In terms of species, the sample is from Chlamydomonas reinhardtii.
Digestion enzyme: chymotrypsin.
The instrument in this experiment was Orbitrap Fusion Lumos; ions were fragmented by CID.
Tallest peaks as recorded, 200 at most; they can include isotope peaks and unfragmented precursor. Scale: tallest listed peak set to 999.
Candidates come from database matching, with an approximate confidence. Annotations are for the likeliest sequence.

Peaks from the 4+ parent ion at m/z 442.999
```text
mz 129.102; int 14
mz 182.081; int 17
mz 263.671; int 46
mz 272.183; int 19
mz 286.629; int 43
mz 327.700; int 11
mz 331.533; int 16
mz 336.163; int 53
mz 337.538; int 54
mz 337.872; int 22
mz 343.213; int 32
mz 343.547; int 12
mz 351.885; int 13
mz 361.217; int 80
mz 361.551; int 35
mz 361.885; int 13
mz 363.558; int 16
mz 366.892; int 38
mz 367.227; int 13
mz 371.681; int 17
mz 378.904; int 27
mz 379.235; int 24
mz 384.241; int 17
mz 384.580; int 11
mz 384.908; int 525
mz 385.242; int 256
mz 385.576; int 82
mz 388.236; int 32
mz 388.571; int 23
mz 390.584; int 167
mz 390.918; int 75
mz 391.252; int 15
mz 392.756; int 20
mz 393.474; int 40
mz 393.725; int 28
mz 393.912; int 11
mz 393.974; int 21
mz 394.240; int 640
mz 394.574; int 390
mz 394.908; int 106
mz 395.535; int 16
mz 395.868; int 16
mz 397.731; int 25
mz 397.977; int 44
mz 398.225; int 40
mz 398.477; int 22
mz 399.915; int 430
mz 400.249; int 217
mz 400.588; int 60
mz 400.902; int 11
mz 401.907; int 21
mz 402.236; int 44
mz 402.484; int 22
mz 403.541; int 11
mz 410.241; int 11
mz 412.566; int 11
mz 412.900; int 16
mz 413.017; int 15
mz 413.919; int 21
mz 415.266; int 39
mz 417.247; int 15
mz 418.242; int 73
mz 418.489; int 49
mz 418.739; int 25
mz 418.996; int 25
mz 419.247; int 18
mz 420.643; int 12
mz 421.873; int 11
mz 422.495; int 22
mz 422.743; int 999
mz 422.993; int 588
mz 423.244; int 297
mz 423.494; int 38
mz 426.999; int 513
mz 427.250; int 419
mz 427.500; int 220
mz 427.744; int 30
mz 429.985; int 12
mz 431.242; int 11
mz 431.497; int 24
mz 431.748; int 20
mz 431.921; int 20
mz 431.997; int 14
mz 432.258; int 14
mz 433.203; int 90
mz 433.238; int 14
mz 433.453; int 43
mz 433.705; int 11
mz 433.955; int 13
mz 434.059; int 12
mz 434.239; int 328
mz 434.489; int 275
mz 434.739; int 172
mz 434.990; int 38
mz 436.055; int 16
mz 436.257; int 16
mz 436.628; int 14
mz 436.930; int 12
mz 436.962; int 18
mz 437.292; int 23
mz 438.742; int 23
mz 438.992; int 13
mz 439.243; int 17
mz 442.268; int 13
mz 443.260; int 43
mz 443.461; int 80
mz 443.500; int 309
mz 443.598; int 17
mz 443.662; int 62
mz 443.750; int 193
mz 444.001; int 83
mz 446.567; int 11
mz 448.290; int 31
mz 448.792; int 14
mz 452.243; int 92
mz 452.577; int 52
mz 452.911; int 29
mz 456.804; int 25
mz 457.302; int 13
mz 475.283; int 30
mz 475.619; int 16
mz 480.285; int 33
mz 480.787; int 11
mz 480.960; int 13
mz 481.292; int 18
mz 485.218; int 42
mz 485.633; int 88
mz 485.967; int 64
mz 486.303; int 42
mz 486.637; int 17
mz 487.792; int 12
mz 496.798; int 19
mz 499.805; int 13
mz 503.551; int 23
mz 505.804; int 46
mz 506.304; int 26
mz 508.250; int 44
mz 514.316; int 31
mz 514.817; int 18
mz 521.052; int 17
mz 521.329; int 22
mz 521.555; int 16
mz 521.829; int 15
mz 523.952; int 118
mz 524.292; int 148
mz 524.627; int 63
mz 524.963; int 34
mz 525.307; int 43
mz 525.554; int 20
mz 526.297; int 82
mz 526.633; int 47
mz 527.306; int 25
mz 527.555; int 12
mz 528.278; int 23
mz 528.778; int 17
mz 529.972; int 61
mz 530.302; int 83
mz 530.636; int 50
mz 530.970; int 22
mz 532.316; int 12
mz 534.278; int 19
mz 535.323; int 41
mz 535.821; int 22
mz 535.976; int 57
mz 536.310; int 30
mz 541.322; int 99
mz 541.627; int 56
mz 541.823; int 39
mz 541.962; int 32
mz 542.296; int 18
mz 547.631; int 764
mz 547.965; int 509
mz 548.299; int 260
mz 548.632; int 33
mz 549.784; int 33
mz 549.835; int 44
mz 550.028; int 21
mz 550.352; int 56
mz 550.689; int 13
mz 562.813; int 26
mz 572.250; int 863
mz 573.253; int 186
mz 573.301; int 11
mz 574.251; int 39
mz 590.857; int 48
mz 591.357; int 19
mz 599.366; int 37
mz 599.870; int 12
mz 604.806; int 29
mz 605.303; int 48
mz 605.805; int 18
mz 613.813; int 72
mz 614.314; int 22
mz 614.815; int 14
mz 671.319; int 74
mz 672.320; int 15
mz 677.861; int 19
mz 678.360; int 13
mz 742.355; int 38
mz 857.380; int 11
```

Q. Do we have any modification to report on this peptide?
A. Yes, as follows: oxidation on M14.

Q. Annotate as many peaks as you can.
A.
182.081: y1
485.218: y3
572.250: y4
286.629: y4^2+
671.319: y5
336.163: y5^2+
742.355: y6
371.681: y6^2+
857.380: y7
549.784: y9^2+
613.813: y10^2+
677.861: y11^2+
452.243: y11^3+
523.952: y13^3+
547.631: y14^3+
415.266: b4
272.183: b5^2+
392.756: b7^2+
456.804: b8^2+
514.316: b9^2+
343.213: b9^3+
549.835: b10^2+
366.892: b10^3+
599.366: b11^2+
399.915: b11^3+
480.960: b13^3+
529.972: b14^3+
508.250: y4-64
678.360: y6-64
604.806: y10-18^2+
605.303: y10-17^2+
263.671: b5-17^2+
327.700: b6-17^2+
384.241: b7-17^2+
448.290: b8-17^2+
505.804: b9-17^2+
541.322: b10-17^2+
590.857: b11-17^2+
426.999: parent-64^4+
438.742: parent-17^4+
343.547: b9^3+ iso1
367.227: b10^3+ iso1
400.249: b11^3+ iso1
427.250: parent-64^4+ iso1
427.500: parent-64^4+ iso2
438.992: parent-17^4+ iso1
439.243: parent-17^4+ iso2
448.792: b8-17^2+ iso1
452.577: y11^3+ iso1
452.911: y11^3+ iso2
457.302: b8^2+ iso1
481.292: b13^3+ iso1
506.304: b9-17^2+ iso1
514.817: b9^2+ iso1
530.302: b14^3+ iso1
530.636: b14^3+ iso2
530.970: b14^3+ iso3
541.823: b10-17^2+ iso1
547.965: y14^3+ iso1
548.299: y14^3+ iso2
548.632: y14^3+ iso3
573.253: y4 iso1
574.251: y4 iso2
591.357: b11-17^2+ iso1
599.870: b11^2+ iso1
605.805: y10-17^2+ iso1
614.314: y10^2+ iso1
614.815: y10^2+ iso2
672.320: y5 iso1

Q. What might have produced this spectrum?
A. KASKKQIKDAVSRM[Oxidation]Y (99%)

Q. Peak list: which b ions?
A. b4, b5, b7, b8, b9, b10, b11, b13 and b14.

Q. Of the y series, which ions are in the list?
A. y1, y3, y4, y5, y6, y7, y9, y10, y11, y13 and y14.

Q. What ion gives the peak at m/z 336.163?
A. At m/z 336.163: y5^2+, corresponding to the last 5 residues (VSRMY), charge 2+.

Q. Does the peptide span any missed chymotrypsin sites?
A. Count: 0.